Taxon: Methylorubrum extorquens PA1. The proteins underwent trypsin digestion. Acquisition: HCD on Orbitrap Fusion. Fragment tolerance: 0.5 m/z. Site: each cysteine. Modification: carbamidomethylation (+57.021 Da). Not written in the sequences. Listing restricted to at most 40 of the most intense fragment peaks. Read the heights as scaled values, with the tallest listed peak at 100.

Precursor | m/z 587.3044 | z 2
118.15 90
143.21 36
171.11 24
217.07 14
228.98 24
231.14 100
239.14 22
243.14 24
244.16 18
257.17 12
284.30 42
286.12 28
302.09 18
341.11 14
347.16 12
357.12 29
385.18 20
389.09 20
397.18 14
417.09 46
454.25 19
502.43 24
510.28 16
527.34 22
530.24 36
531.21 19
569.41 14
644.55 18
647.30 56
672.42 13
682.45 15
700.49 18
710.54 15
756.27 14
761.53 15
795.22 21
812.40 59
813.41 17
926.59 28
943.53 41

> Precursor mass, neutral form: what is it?
Applying (m/z − 1.00728) × 2 yields 1172.594 Da.

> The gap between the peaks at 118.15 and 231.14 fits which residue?
A difference of 112.99 is observed; it matches leucine or isoleucine (L/I), residue mass 113.08.

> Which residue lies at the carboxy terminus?
V (valine).

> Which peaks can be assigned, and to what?
mz,ion
118.15,y1
231.14,y2
647.30,y6
761.53,y7
171.11,b2
284.30,b3
527.34,b5
812.40,b8
943.53,b9
510.28,b5-NH3
143.21,a2
385.18,a4
813.41,b8 M+1

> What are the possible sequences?
GLIENPMGMLV (prob. 99%)

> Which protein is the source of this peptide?
Acetyltransferase component of pyruvate dehydrogenase complex (pdhC, Q8KTE7), residues 460 to 470; the same sequence is also encoded elsewhere (other genes: 2).

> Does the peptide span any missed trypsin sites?
Missed sites: 0.